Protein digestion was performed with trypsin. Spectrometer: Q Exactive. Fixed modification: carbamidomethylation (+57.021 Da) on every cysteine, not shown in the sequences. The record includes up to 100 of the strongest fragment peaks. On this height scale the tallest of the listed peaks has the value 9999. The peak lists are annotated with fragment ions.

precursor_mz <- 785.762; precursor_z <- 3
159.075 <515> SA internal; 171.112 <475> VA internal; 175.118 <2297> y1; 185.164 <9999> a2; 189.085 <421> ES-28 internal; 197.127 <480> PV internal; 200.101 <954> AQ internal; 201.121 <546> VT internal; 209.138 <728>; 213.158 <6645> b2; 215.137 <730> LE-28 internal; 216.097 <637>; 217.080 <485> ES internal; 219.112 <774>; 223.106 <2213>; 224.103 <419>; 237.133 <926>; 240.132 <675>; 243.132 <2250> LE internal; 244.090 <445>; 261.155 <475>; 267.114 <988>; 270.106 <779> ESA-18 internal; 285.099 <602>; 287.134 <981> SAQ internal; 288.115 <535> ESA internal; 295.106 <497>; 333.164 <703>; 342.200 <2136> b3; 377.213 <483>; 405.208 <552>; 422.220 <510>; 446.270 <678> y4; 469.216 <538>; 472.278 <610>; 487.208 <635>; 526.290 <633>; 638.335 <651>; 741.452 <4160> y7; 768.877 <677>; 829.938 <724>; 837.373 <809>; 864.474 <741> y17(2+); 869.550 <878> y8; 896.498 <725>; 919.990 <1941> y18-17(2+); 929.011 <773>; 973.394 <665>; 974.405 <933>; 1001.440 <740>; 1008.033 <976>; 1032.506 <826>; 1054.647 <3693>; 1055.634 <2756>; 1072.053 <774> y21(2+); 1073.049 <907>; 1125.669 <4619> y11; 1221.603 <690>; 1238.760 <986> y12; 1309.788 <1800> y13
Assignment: VLESAQAEM[Oxidation]AAIAGQKPVVTVAR
Confidence: confident, 99%
Mods: oxidation on M9
Calculated mass: 2354.2628 Da
Matched intensity: 60%
Backbone bonds with an ion: 10 of 22
Precursor neutral mass: 2354.264 Da
Order not shown by the fragments: V1-L2, S4-Q6, A7-A10, A13-Q15, P17-V19, T20-A22